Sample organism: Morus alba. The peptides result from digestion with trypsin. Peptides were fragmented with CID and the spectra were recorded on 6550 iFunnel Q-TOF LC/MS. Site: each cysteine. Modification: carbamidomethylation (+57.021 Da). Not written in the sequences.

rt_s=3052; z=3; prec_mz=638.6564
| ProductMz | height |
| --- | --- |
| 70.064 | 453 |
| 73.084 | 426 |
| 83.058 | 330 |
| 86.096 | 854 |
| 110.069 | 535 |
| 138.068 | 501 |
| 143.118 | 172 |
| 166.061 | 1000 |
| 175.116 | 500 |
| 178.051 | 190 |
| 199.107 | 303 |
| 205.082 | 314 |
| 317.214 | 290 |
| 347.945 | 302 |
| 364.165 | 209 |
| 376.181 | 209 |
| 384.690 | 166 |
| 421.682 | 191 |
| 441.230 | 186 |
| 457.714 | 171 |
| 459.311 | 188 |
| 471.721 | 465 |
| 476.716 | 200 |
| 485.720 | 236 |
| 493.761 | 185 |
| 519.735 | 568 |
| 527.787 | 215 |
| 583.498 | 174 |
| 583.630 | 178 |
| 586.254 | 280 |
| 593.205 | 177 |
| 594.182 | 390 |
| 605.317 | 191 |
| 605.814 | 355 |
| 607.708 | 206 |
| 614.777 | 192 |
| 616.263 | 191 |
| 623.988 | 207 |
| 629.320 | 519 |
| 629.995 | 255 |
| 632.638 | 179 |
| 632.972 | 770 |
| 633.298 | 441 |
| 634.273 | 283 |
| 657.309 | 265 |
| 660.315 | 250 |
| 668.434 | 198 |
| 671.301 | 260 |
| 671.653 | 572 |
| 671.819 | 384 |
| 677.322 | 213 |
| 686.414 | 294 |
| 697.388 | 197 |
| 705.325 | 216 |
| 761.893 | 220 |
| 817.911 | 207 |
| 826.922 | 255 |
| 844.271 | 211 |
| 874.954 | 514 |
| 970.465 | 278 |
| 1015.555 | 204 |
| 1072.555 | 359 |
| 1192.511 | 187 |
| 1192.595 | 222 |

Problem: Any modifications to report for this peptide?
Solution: Yes, it is modified: formylation on the N-terminus.

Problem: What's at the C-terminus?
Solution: Arginine (R).

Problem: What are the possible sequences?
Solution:
  (+27.99)-HPEELAHGANSGLDIAVR, probability 85%

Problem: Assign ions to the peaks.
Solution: 70.064 -> P immonium, 86.096 -> L/I immonium, 110.069 -> H immonium, 138.068 -> a1, 166.061 -> b1, 175.116 -> y1, 364.165 -> a3, 476.716 -> b9-H2O^2, 485.720 -> b9^2, 527.787 -> y11-H2O^2, 583.630 -> y17^3, 586.254 -> b11^2, 605.317 -> y12^2, 614.777 -> b12^2, 616.263 -> b5-H2O, 632.638 -> p-H2O^3, 632.972 -> p-NH3^3, 634.273 -> b5, 671.301 -> b13^2, 677.322 -> a6, 686.414 -> y6, 697.388 -> y14^2, 705.325 -> b6, 761.893 -> y15^2, 817.911 -> y16-NH3^2, 874.954 -> y17^2, 1015.555 -> y10, 1072.555 -> y11, 1192.595 -> y12-NH3